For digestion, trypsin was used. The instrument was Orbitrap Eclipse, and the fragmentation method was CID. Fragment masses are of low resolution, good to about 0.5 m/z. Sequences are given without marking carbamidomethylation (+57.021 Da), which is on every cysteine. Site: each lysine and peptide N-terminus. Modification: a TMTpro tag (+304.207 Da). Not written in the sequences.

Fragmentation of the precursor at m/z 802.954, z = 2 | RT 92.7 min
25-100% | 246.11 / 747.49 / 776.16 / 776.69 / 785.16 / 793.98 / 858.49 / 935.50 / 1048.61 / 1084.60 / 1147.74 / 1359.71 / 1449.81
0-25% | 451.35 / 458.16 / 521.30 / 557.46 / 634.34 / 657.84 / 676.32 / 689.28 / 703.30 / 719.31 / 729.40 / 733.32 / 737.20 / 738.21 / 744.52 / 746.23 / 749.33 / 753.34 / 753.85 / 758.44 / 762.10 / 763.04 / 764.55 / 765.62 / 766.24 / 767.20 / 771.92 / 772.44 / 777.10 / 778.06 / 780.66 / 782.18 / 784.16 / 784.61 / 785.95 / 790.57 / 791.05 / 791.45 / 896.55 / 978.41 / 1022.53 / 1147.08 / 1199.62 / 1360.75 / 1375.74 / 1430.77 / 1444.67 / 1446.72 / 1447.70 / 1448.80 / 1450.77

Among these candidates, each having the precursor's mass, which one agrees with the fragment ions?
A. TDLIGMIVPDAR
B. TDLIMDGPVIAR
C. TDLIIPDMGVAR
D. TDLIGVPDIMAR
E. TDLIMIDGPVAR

A, TDLIGMIVPDAR. Matches among the b and y ions: 14 for A, 11 for B, 9 for C, 9 for D and 9 for E.

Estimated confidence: 0.99
Fragment assignments:
  246.11 y2
  458.16 y4
  521.30 b2
  634.34 b3
  729.40 b4-18
  747.49 b4
  793.98 p-18(2+)
  858.49 y8
  935.50 b6
  1048.61 b7
  1084.60 y10
  1147.74 b8
  1199.62 y11
  1359.71 b10
  1360.75 b10 isotope
  1430.77 b11